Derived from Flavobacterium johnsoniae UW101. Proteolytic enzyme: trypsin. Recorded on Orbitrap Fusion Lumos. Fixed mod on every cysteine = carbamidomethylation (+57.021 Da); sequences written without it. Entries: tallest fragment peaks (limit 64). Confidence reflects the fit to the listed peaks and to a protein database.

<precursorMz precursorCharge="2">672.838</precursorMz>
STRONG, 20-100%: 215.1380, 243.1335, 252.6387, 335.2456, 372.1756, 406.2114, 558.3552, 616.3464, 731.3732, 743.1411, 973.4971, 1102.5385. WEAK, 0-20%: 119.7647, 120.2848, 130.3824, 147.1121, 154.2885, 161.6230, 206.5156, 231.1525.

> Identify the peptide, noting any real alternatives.
IEEIEDPLMQK
Estimated probability: 99%

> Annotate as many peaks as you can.
147.11 → y1
406.21 → y3
616.35 → y5
731.37 → y6
973.50 → y8
1102.54 → y9
243.13 → b2
372.18 → b3
215.14 → a2